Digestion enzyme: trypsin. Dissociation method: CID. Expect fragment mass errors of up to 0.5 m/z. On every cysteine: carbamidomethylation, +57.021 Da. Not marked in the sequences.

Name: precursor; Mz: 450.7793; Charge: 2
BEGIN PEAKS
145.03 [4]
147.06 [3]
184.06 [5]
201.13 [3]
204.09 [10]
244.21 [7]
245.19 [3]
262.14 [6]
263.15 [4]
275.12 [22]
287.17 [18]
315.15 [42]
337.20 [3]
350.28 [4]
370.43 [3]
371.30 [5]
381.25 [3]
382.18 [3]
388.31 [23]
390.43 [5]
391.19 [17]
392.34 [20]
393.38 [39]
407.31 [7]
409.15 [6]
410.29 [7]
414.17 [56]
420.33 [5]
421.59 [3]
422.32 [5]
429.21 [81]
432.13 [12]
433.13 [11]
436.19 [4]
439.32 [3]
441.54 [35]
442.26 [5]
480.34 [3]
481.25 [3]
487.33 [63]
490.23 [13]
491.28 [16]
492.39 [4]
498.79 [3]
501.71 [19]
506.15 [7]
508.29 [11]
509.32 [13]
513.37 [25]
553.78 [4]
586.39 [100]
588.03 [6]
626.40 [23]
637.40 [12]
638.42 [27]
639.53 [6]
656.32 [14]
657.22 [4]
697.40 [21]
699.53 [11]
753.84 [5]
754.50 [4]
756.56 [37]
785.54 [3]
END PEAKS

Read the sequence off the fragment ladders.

The precursor, m/z 450.7793 with charge state 2+, has neutral mass 899.544 Da.

y ladder (C-terminus first), start = water + proton (19.018):
y1 147.06: +128.04 = K/Q
y2 204.09: +57.03 = G
y3 275.12: +71.03 = A
y4 388.31: +113.19 = L/I
y5 487.33: +99.02 = V
y6 586.39: +99.06 = V
y7 699.53: +113.14 = L/I
y8 756.56: +57.03 = G
Subtract the last y ion from the whole peptide (MH+): 143.99 = a gap that may be G + S (this step gives no order)

The b-ion series, read from the N-terminus, with a start of 1.007 (one proton):
b(n) 145.03: +144.02 = a gap that may be G + S (this step gives no order)
b(n) 315.15: +170.12 = a gap that may be A + V, or G + L/I (this step gives no order)
b(n) 414.17: +99.02 = V
b(n) 513.37: +99.20 = V
b(n) 626.40: +113.03 = L/I
b(n) 697.40: +71.00 = A
b(n) 754.50: +57.10 = G
Last b ion to MH+ minus water: 128.04 = K/Q

The steps fix <144.02>GLVVLAG(K/Q), where a mass stands for residues that they leave open. L stands for leucine or isoleucine, which have the same mass.

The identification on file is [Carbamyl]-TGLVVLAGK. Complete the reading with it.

144.02: [Carbamyl]-T, 144.053 by calculation
Its calculated mass is 899.544 Da, and the precursor gives 899.544.

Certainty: 0.90
Labelled peaks: 145.03 [b1] | 147.06 [y1] | 184.06 [b2-H2O] | 204.09 [y2] | 244.21 [y5++] | 275.12 [y3] | 287.17 [a3] | 315.15 [b3] | 350.28 [y7++] | 371.30 [y4-NH3] | 388.31 [y4] | 414.17 [b4] | 441.54 [precursor-H2O++] | 487.33 [y5] | 513.37 [b5] | 586.39 [y6] | 626.40 [b6] | 697.40 [b7] | 699.53 [y7] | 754.50 [b8] | 756.56 [y8]